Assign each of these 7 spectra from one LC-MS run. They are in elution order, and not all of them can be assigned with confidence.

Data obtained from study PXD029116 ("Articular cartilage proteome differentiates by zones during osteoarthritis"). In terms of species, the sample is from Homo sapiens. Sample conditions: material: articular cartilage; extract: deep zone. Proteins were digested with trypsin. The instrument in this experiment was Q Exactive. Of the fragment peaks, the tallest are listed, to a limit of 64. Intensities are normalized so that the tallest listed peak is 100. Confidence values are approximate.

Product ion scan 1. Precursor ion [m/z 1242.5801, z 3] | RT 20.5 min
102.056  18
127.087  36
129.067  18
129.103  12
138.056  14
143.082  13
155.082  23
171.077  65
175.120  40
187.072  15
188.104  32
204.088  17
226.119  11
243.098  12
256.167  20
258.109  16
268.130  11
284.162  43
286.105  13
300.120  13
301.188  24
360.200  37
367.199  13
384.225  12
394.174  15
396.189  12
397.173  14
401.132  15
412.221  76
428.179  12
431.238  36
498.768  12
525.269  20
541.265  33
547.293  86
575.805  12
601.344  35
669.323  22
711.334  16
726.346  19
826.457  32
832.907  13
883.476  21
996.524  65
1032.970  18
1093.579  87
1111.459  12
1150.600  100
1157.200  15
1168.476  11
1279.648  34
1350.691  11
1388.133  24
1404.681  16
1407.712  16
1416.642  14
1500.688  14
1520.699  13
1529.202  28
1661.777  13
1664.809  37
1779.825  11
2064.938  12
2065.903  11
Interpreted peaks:
y1 +R 175.120
y3 +GQ 360.200
y4 +A 431.238
y6 +GL 601.344
y8 +PQ 826.457
y9 +G 883.476
y10 +P(+15.99) 996.524
y10^2+ 498.768
y11 +P 1093.579
y11^2+ 547.293
y12 +G 1150.600
y12^2+ 575.805
y13 +E 1279.648
y14 +A 1350.691
y15 +G 1407.712
y18 +GP(+15.99)S 1664.809
y18^2+ 832.907
y19 +D 1779.825
y22 +P(+15.99)GD 2064.938
y22^2+ 1032.970
y29^2+ 1388.133
y30^2+ +G 1416.642
y32^2+ +PA 1500.688
y33^2+ +G 1529.202
b2 +AG 129.067
b3 +E 258.109
b5 +P(+15.99)G 428.179
b6 +L 541.265
b7 +Q 669.323
b8 +G 726.346
b18 1661.777
y33-17^2+ 1520.699
internal-GP-28 127.087
internal-P(+15.99)G-28 143.082
internal-GP 155.082
internal-P(+15.99)G 171.077
internal-GE 187.072
internal-PQ 226.119
internal-EP(+15.99) 243.098
internal-GPP(+15.99) 268.130
internal-P(+15.99)GL 284.162
internal-P(+15.99)GD 286.105
internal-GEP(+15.99) 300.120
internal-P(+15.99)GPQ 396.189
internal-PP(+15.99)GE 397.173
internal-P(+15.99)GDD 401.132
internal-P(+15.99)GLQ 412.221
internal-PP(+15.99)GEK 525.269
imm E 102.056
Top hit: AGEP(+15.99)GLQGPAGPP(+15.99)GEKGEP(+15.99)GDDGP(+15.99)SGAEGPP(+15.99)GPQGLAGQR [more likely than not, 65%]

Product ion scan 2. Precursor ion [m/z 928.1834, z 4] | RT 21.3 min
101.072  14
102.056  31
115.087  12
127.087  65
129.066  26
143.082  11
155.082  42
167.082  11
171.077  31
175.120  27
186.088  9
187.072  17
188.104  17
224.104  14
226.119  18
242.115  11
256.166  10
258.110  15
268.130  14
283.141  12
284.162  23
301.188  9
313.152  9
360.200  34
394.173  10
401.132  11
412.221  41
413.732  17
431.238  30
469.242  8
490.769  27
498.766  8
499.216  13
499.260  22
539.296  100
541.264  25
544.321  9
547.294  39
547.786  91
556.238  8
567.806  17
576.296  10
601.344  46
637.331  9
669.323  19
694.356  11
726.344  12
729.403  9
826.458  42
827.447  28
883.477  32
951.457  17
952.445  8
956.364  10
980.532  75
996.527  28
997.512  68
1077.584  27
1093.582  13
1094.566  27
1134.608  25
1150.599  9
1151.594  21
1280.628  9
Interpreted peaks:
y1 +R 175.120
y3 +GQ 360.200
y4 +A 431.238
y5 +L 544.321
y6 +G 601.344
y7 +Q 729.403
y8 +P 826.458
y8^2+ 413.732
y9 +G 883.477
y10 +P 980.532
y10^2+ 490.769
y11 +P 1077.584
y11^2+ 539.296
y12 +G 1134.608
y12^2+ 567.806
b2 +AG 129.066
b3 +E 258.110
b6 +P(+15.99)GL 541.264
b7 +Q 669.323
b8 +G 726.344
b11 +PAG 951.457
a2 101.072
internal-GP-28 127.087
internal-P(+15.99)G-28 143.082
internal-GP 155.082
internal-P(+15.99)G 171.077
internal-QG 186.088
internal-GE 187.072
internal-PQ 226.119
internal-AGP(+15.99) 242.115
internal-QGP 283.141
internal-P(+15.99)GL 284.162
internal-PSGA 313.152
internal-P(+15.99)GDD 401.132
internal-P(+15.99)GLQ 412.221
internal-P(+15.99)GLQG 469.242
internal-PSGAEG 499.216
imm E 102.056
Top hit: AGEP(+15.99)GLQGPAGP(+15.99)P(+15.99)GEKGEP(+15.99)GDDGPSGAEGPPGPQGLAGQR [less likely, 15%]; else AGEP(+15.99)GLQGPAGPP(+15.99)GEKGEP(+15.99)GDDGP(+15.99)SGAEGPPGPQGLAGQR [less likely, 10%]; else AGEP(+15.99)GLQGPAGPP(+15.99)GEKGEP(+15.99)GDDGPSGAEGPP(+15.99)GPQGLAGQR [less likely, 5%]
The peaks do not settle the modification site.

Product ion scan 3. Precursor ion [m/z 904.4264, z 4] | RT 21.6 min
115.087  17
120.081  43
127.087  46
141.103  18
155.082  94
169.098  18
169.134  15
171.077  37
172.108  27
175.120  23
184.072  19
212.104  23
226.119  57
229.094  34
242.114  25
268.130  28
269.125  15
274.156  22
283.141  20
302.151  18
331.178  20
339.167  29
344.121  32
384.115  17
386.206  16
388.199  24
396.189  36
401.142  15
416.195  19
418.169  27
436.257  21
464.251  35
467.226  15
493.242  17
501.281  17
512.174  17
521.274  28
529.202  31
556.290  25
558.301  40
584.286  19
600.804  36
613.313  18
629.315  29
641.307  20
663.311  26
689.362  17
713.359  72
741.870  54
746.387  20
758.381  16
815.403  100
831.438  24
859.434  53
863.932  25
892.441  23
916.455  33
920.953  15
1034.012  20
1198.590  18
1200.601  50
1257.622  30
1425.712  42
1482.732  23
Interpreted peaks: -
Top hit: unassigned

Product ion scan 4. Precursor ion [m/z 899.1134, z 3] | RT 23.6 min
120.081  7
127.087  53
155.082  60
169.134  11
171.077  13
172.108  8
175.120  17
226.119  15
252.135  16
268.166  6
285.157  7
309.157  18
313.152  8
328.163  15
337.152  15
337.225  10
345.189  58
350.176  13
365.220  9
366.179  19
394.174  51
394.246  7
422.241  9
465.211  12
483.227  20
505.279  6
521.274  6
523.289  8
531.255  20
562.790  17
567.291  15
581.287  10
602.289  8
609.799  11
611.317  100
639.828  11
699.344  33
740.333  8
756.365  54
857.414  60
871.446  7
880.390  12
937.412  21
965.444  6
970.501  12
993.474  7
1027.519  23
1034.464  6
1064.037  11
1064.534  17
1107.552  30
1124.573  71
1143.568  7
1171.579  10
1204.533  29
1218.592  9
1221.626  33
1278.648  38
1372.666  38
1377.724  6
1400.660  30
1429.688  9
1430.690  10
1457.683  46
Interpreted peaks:
y1 +R 175.120
y3 +P(+15.99)G 345.189
y5 +GE 531.255
y6 +A 602.289
y7 +P 699.344
y7^2+ 350.176
y8 +G 756.365
y9 +T 857.414
y10 +L 970.501
y11 +G 1027.519
y12 +P 1124.573
y12^2+ 562.790
y13 +P 1221.626
y13^2+ 611.317
y14 +G 1278.648
y14^2+ 639.828
y15 +V 1377.724
y19^2+ 871.446
y23^2+ 1064.037
y24^2+ +S 1107.552
y26^2+ +GA 1171.579
y3-17 328.163
b4-17 337.152
b5-17 394.174
b6-17 465.211
b10-17 880.390
b11-17 937.412
b12-17 1034.464
b14-17 1204.533
b16-17 1400.660
b17-17 1457.683
internal-PG-28 127.087
internal-PG 155.082
internal-P(+15.99)G 171.077
internal-GAP 226.119
internal-GPP 252.135
internal-PGL 268.166
internal-GPPG 309.157
internal-PGAS 313.152
internal-PPGL 365.220
internal-PVGPPG 505.279
internal-PP(+15.99)GPVG 521.274
internal-PPGLTG 523.289
y23^2+ isotope 1064.534
Top hit: QGAPGASGDRGPP(+15.99)GPVGPPGLTGPAGEP(+15.99)GR [more likely than not, 70%]

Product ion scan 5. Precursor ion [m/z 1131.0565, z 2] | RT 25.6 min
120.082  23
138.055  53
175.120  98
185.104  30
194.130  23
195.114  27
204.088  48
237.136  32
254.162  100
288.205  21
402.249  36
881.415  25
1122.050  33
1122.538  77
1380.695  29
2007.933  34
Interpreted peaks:
y1 +R 175.120
y2 +L 288.205
y3 +N 402.249
y12 1380.695
y18 2007.933
b2 +PR 254.162
b8 881.415
b2-17 237.136
p-18^2+ 1122.050
p-17^2+ 1122.538
imm F 120.082
Top hit: PRPNSAEESNGPIYAFENLR [highly likely, 90%]
Formula: C98H149N29O33
Theoretical neutral mass: 2260.0873 Da
Cleavages seen: 5 of 19

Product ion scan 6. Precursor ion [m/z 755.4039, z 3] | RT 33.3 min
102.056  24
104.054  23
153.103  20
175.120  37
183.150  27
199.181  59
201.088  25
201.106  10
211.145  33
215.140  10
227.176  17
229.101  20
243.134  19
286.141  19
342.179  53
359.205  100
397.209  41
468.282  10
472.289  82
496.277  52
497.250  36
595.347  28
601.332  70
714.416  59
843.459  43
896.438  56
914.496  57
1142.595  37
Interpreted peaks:
y1 +R 175.120
y3 +PS 359.205
y4 +I 472.289
y5 +E 601.332
y6 +L 714.416
y7 +E 843.459
y8 +A 914.496
y10 +PM 1142.595
b2 +II 227.176
y3-17 342.179
a2 199.181
internal-IP-28 183.150
internal-AE 201.088
internal-PM-28 201.106
internal-IP 211.145
internal-EL-28 215.140
internal-PM 229.101
internal-EL 243.134
internal-GEV 286.141
internal-PLGE 397.209
internal-PLGEV 496.277
internal-PLGEVV 595.347
imm E 102.056
imm M 104.054
Top hit: IIPLGEVVGEDPMAELEIPSR [highly likely, 90%]
Formula: C100H166N24O33S
Theoretical neutral mass: 2263.1770 Da
Cleavages seen: 9 of 20

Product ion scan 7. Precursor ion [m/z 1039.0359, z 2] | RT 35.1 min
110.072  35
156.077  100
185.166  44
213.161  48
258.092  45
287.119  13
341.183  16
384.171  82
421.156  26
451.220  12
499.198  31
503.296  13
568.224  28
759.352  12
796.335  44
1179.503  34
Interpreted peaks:
y1 +H 156.077
y2 +M 287.119
y3 +P 384.171
y4 +D 499.198
y6 +FI 759.352
y9 +PC(+57.02)Y 1179.503
b2 +VL 213.161
a2 185.166
internal-PC(+57.02) 258.092
internal-PC(+57.02)Y 421.156
internal-PC(+57.02)YF 568.224
internal-PC(+57.02)YFID 796.335
imm H 110.072
Top hit: VLLGTSLTIPC(+57.02)YFIDPMH [highly likely, 90%]
Formula: C96H149N21O26S2
Theoretical neutral mass: 2076.0424 Da
Cleavages seen: 7 of 17